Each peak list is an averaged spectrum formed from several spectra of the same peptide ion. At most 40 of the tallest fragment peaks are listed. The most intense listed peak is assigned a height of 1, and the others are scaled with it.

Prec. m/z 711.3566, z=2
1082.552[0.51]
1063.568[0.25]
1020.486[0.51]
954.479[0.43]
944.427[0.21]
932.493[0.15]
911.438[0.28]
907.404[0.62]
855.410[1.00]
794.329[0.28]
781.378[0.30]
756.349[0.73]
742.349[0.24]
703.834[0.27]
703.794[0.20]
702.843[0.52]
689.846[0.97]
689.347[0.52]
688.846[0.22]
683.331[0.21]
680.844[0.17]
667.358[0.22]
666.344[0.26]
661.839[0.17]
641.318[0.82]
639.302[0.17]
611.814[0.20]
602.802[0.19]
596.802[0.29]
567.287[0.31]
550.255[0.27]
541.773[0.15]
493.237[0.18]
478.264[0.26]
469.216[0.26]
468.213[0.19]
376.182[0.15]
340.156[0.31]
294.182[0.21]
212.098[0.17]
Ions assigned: y2 = 294.182, y4 = 478.264, y5 = 641.318, y6 = 756.349, y7 = 855.410, y8 = 954.479, y9 = 1082.552, y9^2+ = 541.773, b2 = 212.098, b3 = 340.156, b4 = 468.213, b5 = 567.287, b6 = 666.344, b7 = 781.378, b8 = 944.427, y8-NH3^2+ = 469.216, y10-H2O^2+ = 596.802, b5-NH3 = 550.255, precursor-NH3^2+ = 702.843, b6 M+1 = 667.358
Assignment: PNQQVVDYPSFK
Certainty: 99%
Other possibilities: none
Formula: C65H96N16O20
Monoisotopic mass: 1420.6987 Da
Explained intensity: 56%

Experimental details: The sample was taken from Zea mays. Ions fragmented via CID.